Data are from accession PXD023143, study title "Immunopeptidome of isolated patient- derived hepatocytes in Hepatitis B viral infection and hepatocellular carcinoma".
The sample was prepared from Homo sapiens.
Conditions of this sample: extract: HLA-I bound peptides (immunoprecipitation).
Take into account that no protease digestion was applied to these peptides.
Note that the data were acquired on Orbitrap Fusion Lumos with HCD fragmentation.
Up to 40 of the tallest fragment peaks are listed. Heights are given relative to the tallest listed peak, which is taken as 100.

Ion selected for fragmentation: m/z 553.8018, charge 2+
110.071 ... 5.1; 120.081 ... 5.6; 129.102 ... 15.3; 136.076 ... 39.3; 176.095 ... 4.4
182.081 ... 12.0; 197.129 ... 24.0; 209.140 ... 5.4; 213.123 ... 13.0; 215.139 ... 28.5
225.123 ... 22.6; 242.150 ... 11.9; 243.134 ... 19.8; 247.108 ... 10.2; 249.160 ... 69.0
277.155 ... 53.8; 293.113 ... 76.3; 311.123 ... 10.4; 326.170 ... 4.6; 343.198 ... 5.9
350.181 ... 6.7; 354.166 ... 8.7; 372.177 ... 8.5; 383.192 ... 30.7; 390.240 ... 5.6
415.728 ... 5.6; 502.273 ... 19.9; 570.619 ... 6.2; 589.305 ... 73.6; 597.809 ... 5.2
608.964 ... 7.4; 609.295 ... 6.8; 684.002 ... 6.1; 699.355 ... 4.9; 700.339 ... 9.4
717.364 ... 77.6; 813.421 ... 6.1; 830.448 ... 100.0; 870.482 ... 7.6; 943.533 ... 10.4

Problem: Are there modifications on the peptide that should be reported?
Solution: No reportable modification.

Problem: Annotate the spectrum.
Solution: 502.273 [y5], 589.305 [y6], 717.364 [y7], 830.448 [y8], 415.728 [y8++], 943.533 [y9], 277.155 [b2], 390.240 [b3], 699.355 [y7-H2O], 700.339 [y7-NH3], 350.181 [y7-H2O++], 813.421 [y8-NH3], 249.160 [a2], 242.150 [int(LQ)], 136.076 [immonium Y]

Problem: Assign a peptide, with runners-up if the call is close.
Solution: YLLQSGQARA 99%

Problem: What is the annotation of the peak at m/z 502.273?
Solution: m/z 502.273 is assigned as y5, that is, the last 5 residues (GQARA), charge 1+.

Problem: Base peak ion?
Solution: The ion y8 gives the peak at m/z 830.448; it corresponds to the last 8 residues (LQSGQARA), charge 1+.